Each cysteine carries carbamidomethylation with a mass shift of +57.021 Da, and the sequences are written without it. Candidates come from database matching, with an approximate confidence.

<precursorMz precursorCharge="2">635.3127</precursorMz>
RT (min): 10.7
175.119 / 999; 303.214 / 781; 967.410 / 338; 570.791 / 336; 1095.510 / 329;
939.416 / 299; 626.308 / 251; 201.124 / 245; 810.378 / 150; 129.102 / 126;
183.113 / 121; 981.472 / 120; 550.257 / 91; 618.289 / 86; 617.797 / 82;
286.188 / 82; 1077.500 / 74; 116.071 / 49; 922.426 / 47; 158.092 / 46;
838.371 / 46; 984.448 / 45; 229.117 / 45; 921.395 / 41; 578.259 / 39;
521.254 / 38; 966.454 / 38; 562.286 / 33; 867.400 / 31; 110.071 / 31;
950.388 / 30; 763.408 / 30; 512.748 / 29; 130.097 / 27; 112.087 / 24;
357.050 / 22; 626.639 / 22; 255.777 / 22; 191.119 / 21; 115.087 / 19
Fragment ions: none made
Assignment: unknown

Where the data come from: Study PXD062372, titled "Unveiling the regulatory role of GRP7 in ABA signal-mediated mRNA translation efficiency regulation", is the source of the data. Sampled organism(s): Arabidopsis thaliana. Anti-FLAG immunoprecipitation from three-day-old seedlings; elution in SDS buffer, Coomassie gel, in-gel DTT reduction, iodoacetamide alkylation, trypsin digestion, acetonitrile peptide extraction; nanoLC-MS/MS on Q Exactive. Conditions of this sample: material: seedlings, 3 days old; strain: Col-0; genotype: pACTIN2::FLAG-eL18y transgenic; extract: anti-FLAG immunoprecipitate; method: in-gel digest, nanoLC-MS/MS Q Exactive. The protease here was trypsin. Fragmentation method: HCD.